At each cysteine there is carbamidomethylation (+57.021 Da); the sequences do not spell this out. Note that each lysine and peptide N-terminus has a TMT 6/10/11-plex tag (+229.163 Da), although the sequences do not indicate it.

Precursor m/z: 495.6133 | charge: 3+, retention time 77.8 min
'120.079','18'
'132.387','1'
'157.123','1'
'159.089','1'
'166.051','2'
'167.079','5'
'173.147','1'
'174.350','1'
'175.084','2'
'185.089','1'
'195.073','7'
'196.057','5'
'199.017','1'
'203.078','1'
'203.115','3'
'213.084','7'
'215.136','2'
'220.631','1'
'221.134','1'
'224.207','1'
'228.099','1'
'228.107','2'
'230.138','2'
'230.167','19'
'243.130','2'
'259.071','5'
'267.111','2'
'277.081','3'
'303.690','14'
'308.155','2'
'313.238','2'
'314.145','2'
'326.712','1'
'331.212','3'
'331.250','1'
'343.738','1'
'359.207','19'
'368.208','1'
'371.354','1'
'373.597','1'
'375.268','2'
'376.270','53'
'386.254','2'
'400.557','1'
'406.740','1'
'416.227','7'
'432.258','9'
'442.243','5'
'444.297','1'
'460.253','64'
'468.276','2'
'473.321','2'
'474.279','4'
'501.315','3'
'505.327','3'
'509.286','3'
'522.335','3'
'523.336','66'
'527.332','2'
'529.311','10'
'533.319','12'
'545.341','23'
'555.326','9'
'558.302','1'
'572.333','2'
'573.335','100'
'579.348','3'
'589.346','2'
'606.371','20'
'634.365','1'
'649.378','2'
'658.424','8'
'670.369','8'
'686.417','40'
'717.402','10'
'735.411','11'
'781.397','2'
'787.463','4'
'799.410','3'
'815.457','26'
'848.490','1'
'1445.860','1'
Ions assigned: {"b3": 573.335, "y2": 523.336, "b2": 460.253, "y1": 376.270, "b4": 686.417, "b5": 815.457, "a3": 545.341, "y3-CH4SO": 606.371, "b1": 359.207, "cleaved tag": 230.167, "imm(F)": 120.079, "y4-CH4SO": 735.411, "b3-H2O": 555.326, "a2": 432.258, "a4": 658.424, "y3": 670.369, "int EM[+15.9949]-H2O": 259.071, "b2-H2O": 442.243, "a5": 787.463, "parent-CH4SO+++": 474.279, "y2-H2O": 505.327, "int EM[+15.9949]": 277.081, "a1": 331.212, "y4": 799.410, "int LE": 243.130, "int TL": 215.136, "y4-H2O": 781.397, "y5-CH4SO": 848.490}
Assignment: ETLLEM[+15.9949]FK 99%
Modified residues: oxidation on M6; Monoisotopic mass: 1483.8362 Da; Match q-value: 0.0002; Species: Mus musculus

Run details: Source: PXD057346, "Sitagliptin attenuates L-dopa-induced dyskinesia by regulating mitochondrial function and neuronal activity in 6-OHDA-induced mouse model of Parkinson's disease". Material from Mus musculus was analysed. The sample: run type: fraction series; material: striatum; mixed conditions: vehicle + L-dopa and sitagliptin + L-dopa; fraction: fraction 05. Enzyme used for proteolysis: trypsin. Fragment spectra were generated by HCD and measured on Orbitrap Exploris 240.